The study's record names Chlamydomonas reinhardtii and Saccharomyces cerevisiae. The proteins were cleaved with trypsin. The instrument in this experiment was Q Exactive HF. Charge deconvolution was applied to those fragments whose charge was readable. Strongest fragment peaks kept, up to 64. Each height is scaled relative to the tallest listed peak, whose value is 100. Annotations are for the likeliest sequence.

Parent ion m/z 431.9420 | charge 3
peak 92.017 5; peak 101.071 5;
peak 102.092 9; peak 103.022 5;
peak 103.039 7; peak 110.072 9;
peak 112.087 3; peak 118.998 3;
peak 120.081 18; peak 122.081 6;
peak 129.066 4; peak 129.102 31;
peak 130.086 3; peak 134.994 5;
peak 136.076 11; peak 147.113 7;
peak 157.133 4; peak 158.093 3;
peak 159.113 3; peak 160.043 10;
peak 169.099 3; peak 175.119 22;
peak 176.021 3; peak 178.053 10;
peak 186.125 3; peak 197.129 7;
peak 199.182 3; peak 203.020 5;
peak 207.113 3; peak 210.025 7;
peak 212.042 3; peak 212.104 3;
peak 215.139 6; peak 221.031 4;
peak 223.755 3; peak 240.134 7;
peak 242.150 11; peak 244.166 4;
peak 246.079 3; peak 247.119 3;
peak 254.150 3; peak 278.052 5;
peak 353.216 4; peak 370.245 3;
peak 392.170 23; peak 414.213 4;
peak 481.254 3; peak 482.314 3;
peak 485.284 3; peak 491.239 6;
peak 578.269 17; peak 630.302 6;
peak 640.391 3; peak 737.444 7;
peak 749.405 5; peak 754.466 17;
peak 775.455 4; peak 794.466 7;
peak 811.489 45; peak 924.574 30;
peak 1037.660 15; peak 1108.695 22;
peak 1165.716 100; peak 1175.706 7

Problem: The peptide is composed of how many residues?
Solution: The peptide has 13 residues.

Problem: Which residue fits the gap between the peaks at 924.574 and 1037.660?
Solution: Observed difference: 113.086. Matching residue: leucine or isoleucine (L/I). Residue mass: 113.084.

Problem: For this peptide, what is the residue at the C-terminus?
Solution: Arginine, written R.

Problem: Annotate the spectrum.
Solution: [(101.071, "internal-GA-CO"), (112.087, "imm(R-NH3)"), (120.081, "b3-H2O++"), (129.066, "internal-GA"), (158.093, "y1-NH3"), (169.099, "b2-NH3"), (175.119, "y1"), (186.125, "b2"), (212.104, "internal-GPG"), (240.134, "b3-NH3"), (242.150, "internal-GAL"), (353.216, "b4-NH3"), (370.245, "b4"), (640.391, "y6-NH3"), (737.444, "y7-NH3"), (754.466, "y7"), (794.466, "y8-NH3"), (811.489, "y8"), (924.574, "y9"), (1037.660, "y10"), (1108.695, "y11"), (1165.716, "y12")]

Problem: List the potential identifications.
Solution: KGALIGPGGIVRR
How sure: near certain
Runners-up: none